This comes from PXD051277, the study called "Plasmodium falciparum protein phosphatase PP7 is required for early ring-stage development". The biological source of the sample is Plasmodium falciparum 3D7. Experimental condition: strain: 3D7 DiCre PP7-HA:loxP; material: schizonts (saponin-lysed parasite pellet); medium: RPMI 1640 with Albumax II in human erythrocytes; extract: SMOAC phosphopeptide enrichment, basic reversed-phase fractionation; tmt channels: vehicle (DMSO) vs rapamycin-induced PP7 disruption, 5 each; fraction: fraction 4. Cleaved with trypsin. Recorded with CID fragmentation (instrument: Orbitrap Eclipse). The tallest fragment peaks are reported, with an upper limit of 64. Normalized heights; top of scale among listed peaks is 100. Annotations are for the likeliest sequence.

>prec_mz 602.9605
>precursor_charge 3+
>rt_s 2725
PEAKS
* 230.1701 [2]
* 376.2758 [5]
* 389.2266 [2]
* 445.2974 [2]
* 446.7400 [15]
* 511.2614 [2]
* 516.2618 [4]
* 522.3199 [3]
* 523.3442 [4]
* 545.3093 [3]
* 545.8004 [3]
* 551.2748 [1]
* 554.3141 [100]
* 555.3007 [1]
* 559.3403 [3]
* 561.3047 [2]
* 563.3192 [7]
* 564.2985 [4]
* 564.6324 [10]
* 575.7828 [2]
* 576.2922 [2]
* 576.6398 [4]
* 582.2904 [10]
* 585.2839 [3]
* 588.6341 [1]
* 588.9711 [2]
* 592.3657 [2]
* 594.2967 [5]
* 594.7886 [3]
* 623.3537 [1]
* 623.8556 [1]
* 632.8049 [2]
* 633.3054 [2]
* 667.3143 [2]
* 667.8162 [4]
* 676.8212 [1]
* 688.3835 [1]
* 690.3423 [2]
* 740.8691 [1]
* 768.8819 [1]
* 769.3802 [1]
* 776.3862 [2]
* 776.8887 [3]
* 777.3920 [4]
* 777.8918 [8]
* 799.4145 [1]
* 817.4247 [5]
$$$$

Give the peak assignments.
* 376.2758 = y1 +K(tmt)
* 389.2266 = b4++
* 446.7400 = b5++ +D
* 511.2614 = b6++ +E
* 575.7828 = b7++ +E
* 632.8049 = b8++ +N
* 445.2974 = y2-H3PO4
* 559.3403 = y3-H3PO4
* 688.3835 = y4-H3PO4
* 817.4247 = y5-H3PO4
* 667.3143 = b9-H3PO4++
* 230.1701 = cleaved tag

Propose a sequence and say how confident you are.
(tmt)-IYRDDEENS(ph)K(tmt)
Reliability: near certain

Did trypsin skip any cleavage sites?
1 found, after R3.